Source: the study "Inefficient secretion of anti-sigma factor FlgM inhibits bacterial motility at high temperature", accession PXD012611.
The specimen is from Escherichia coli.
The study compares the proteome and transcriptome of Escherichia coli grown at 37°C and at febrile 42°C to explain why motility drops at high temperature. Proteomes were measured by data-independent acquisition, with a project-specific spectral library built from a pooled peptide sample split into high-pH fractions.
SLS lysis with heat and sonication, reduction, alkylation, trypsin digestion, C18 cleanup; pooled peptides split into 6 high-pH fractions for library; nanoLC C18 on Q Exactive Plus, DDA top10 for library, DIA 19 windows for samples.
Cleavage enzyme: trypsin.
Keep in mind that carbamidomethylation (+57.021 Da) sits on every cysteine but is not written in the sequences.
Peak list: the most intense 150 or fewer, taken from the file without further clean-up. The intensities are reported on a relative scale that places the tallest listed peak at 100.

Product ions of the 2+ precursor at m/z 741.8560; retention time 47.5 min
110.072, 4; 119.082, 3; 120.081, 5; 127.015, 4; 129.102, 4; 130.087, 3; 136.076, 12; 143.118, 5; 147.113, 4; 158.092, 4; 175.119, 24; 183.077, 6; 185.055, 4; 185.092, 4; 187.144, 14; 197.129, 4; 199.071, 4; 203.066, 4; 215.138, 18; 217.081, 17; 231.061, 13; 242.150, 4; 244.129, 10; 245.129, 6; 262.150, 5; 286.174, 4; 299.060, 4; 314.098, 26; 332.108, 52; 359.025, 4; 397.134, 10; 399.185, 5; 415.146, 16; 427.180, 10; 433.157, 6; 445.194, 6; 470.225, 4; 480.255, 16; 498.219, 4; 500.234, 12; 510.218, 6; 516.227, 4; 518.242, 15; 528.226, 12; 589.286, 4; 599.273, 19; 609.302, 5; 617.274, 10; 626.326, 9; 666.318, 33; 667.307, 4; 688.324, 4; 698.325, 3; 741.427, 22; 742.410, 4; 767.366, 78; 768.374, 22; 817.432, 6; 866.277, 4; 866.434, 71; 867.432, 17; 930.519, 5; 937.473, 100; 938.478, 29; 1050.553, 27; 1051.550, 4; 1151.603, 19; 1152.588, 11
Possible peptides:
* TN(+0.98)DTLAVTGEAFSR	0.98
Formula: C62H99N17O25; Error: -1.6 ppm; Share of listed intensity explained: 73%; Cleavages seen: 11 of 13; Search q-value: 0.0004; From protein: L-cystine-binding protein TcyJ (tcyJ, P0AEM9)
Identified fragments:
120.081	immonium F
158.092	y1-NH3+
175.119	y1+
187.144	int. TL-CO
197.129	int. TL-H2O
199.071	b2-H2O+
203.066	int. N(+0.98)D-CO
215.138	int. TL
217.081	b2+
231.061	int. N(+0.98)D
262.150	y2+
286.174	int. TLA
314.098	b3-H2O+
332.108	b3+
415.146	b4-H2O+
433.157	b4+
445.194	int. N(+0.98)DTL
480.255	y4+
528.226	b5-H2O+
609.302	y5+
617.274	b6+
666.318	y6+
767.366	y7+
768.374	y7+ isotope
866.434	y8+
867.432	y8+ isotope
937.473	y9+
938.478	y9+ isotope
1050.553	y10+
1051.550	y10+ isotope
1151.603	y11+